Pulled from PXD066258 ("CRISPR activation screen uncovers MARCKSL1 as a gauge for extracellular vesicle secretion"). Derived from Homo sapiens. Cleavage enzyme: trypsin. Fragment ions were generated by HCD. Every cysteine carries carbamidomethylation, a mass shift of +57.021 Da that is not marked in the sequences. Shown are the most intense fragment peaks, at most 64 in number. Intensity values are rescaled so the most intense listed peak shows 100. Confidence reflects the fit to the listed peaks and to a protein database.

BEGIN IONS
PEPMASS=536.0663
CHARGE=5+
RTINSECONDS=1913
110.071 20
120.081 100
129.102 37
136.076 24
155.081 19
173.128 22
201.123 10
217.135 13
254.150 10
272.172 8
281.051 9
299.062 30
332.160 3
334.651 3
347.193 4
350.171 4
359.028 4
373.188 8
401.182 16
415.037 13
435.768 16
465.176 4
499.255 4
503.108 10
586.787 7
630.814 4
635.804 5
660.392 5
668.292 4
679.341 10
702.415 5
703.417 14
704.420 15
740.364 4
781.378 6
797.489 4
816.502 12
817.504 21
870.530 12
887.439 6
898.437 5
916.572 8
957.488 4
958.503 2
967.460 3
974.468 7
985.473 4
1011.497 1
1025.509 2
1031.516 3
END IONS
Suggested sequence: AKNCGHIPFFFPTQGHDYVLAEK (confidence 0.90)
Cleavages seen: 8 of 22
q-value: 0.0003
From protein: Activating signal cointegrator 1 complex subunit 3 (ASCC3, Q8N3C0)
Measured neutral mass: 2675.295 Da
Ions assigned: 110.071 -> imm. H, 120.081 -> imm. F, 129.102 -> y1-H2O, 136.076 -> imm. Y, 334.651 -> b6 2+, 347.193 -> y3, 586.787 -> b10 2+, 630.814 -> y11 2+, 668.292 -> b6, 679.341 -> y12 2+, 781.378 -> b7, 1025.509 -> b9, 1031.516 -> y9